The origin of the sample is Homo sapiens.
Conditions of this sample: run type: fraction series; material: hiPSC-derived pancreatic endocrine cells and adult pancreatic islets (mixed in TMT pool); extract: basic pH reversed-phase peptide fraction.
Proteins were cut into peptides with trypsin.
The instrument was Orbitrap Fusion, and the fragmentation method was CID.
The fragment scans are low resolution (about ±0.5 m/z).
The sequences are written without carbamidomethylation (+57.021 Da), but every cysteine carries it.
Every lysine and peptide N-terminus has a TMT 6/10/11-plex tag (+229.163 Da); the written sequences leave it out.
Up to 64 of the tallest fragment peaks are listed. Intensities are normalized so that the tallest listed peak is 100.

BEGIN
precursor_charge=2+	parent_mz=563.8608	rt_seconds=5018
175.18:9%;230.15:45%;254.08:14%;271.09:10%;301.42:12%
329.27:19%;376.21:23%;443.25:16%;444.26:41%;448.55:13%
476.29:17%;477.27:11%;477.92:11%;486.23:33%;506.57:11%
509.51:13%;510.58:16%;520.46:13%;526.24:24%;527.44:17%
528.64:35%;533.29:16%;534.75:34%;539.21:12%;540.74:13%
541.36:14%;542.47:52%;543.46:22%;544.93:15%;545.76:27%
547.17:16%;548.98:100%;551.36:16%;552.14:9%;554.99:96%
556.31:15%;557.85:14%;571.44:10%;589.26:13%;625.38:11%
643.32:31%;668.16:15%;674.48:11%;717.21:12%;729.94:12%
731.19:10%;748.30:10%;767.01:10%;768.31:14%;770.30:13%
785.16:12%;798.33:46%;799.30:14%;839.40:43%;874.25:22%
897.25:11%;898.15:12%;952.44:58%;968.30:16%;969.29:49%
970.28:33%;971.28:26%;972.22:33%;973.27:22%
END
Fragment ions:
y_1 175.18
y_2-17 271.09
b_1 329.27
b_2 443.25
b_3-17 539.21
precursor-18(2+) 554.99
b_3 556.31
y_5 571.44
b_4-18 625.38
b_4 643.32
y_7 798.33
y_7 M+1 799.30
b_6 839.40
b_7 952.44
Top hit: VNLSPVIR
Confidence in the match: 98%
Other possibilities: none
Modified residues: only the fixed ones | Formula: C48[13C]4H92N13[15N]O13 | Matched intensity: 27% | Bonds covered: 6 of 7 | From protein: Coiled-coil domain-containing protein 71 (CCDC71, Q8IV32) | Position in protein: 450-457 | Precursor neutral mass: 1125.707 Da | Order not fixed by the main ion series: P5-V6